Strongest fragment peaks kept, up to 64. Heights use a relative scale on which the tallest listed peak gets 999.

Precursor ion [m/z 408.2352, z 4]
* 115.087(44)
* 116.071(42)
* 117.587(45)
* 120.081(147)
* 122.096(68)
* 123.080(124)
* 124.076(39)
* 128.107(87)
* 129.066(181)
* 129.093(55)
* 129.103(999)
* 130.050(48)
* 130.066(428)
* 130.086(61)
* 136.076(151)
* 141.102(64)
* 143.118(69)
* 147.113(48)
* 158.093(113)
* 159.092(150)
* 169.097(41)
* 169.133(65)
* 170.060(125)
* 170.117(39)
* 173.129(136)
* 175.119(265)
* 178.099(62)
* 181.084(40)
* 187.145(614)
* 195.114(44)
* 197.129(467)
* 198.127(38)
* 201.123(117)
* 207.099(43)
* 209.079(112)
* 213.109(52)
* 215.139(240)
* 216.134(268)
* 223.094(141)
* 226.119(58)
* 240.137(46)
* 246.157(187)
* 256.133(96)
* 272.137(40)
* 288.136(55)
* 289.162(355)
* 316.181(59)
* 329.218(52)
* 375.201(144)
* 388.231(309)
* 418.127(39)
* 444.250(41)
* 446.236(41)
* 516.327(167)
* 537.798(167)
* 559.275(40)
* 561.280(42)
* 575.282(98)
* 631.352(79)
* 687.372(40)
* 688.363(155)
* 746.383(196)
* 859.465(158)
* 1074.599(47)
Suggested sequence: EIVTISKIDDKVGGR
Estimated confidence: high, 99%
Other contenders: none in contention
PTMs: none | Formula: C70H124N20O24 | Calculated monoisotopic mass: 1628.9097 Da | Intensity explained: 27% | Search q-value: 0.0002 | From protein: ATP synthase subunit alpha (atpA, A0A0K2G725) | Residues: 474-488 | Taxon: Nitrospira moscoviensis | Residues the ladder does not order: E1-I5, S6-K7
Fragment annotation:
y3	289.162
y4	388.231
y1	175.119
a2	215.139
y7	746.383
y5	516.327
y10^2	537.798
y8	859.465
y1-NH3	158.093
y6	631.352
y6^2	316.181
ISK internal	329.218
y10	1074.599
SKID internal	444.250
y3-NH3	272.137

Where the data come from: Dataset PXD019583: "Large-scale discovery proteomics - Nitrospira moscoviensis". The sample derives from Nitrospira moscoviensis. Recorded for this sample: strain: M-1; genome: NZ_CP011801.1; material: cells; medium: NOB mineral salts medium with nitrite; setting: membrane bioreactor, steady state; extract: membrane protein fraction (DDM solubilised). The digest was prepared with trypsin. Data acquired on Q Exactive.